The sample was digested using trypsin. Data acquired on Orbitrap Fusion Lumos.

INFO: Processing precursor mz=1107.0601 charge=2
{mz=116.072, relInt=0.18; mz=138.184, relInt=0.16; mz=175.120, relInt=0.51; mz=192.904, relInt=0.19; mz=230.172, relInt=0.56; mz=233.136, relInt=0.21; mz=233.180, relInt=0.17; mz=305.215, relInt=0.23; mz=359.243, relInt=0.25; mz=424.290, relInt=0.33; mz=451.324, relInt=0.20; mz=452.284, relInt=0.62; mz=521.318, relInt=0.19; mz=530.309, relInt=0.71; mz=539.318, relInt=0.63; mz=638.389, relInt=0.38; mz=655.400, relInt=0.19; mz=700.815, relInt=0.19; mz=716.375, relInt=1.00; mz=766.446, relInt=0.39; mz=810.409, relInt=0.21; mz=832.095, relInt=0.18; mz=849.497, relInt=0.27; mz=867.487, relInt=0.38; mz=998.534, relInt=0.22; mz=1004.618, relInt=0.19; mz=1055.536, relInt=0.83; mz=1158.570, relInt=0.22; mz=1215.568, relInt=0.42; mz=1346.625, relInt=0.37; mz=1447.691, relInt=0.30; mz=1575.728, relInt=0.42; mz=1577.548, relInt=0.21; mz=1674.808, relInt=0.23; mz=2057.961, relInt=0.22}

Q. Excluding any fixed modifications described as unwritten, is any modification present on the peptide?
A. Affirmative: a TMTpro tag on the N-terminus and carbamidomethylation on C7.

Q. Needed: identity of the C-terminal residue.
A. R, that is, arginine.

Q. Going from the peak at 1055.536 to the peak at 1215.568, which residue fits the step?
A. A difference of 160.032 is observed; it matches cysteine (C) with carbamidomethylation, residue mass 160.031.

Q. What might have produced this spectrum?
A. [TMTpro]-FSVQTMC[Carbamidomethyl]PIEGEGNIAR (firm)

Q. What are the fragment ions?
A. 175.120 [y1], 305.215 [tag ion], 359.243 [y3], 424.290 [a1], 452.284 [b1], 530.309 [y5], 539.318 [b2], 638.389 [b3], 716.375 [y7], 766.446 [b4], 867.487 [b5], 998.534 [b6], 1055.536 [y10], 1158.570 [b7], 1215.568 [y11], 1346.625 [y12], 1447.691 [y13], 1575.728 [y14], 1674.808 [y15]